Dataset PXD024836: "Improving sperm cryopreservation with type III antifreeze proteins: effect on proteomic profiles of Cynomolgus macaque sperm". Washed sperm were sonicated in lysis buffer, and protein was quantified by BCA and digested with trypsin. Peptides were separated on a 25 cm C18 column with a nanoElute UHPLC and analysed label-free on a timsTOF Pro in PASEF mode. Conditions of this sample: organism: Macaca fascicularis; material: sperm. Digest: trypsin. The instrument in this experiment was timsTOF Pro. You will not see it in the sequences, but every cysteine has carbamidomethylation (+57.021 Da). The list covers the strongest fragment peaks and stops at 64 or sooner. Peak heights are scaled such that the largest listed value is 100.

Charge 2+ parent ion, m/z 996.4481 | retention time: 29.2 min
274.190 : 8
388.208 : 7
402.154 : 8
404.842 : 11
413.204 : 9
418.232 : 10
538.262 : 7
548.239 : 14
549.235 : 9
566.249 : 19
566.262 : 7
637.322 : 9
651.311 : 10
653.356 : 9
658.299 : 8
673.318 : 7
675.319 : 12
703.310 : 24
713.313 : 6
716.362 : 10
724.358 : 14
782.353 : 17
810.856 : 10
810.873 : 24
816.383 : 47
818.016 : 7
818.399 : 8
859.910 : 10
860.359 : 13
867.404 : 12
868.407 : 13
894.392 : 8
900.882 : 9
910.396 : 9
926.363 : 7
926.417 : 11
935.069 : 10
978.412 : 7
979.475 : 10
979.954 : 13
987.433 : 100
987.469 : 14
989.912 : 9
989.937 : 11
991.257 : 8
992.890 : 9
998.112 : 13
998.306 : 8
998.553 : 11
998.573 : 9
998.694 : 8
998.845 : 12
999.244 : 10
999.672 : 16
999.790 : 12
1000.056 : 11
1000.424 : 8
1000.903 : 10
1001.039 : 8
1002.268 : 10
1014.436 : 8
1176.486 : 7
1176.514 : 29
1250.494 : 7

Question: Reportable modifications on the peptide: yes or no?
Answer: No modifications to list.

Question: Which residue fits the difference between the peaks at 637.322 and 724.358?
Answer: The gap is 87.036, which matches serine (S), residue mass 87.032.

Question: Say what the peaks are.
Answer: y2 274.190, y5 637.322, y6 724.358, y8 926.417, y10 1176.514, y13++ 782.353, y14++ 810.873, y15++ 867.404, b5 566.262, b6 703.310, b7 816.383, b8 979.475, b5-H2O 548.239, a5 538.262, a6 675.319, p-H2O++ 987.469, int HHI 388.208

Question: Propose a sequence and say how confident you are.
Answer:
1. EELGHHIYSSDSSFEVR	0.99

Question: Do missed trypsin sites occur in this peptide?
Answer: It has none.

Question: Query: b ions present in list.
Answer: b5, b6, b7 and b8.